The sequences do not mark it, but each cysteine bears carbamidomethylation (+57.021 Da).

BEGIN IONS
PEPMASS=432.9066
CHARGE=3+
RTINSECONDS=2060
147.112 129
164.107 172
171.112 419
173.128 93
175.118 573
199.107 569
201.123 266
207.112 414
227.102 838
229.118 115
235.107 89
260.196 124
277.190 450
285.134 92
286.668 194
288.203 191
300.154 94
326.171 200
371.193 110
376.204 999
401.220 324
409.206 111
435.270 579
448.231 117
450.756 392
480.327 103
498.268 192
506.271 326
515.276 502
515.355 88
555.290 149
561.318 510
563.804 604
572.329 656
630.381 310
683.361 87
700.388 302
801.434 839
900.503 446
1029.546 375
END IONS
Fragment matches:
| m/z | ion |
|---|---|
| 175.118 | y_1 +R |
| 288.203 | y_2 +I |
| 435.270 | y_3 +F |
| 572.329 | y_4 +H |
| 286.668 | y_4++ |
| 700.388 | y_5 +Q |
| 801.434 | y_6 +T |
| 401.220 | y_6++ |
| 900.503 | y_7 +V |
| 450.756 | y_7++ |
| 1029.546 | y_8 +E |
| 515.276 | y_8++ |
| 563.804 | y_9++ +P |
| 376.204 | y_9+++ |
| 171.112 | b_2 +VA |
| 683.361 | y_5-NH3 |
| 506.271 | y_8-H2O++ |
| 555.290 | y_9-NH3++ |
| 173.128 | internal VT-CO |
| 199.107 | internal PE-CO |
| 201.123 | internal VT |
| 227.102 | internal PE |
| 229.118 | internal EV |
| 285.134 | internal HF |
| 326.171 | internal PEV |
Best match: VAPEVTQHFIR [0.99]
Theoretical neutral mass: 1295.6986 Da
Precursor mass error: -0.5 ppm
Share of listed intensity explained: 77%

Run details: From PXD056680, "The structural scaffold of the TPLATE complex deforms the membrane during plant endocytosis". Sample origin: Arabidopsis thaliana. The sample was digested using trypsin.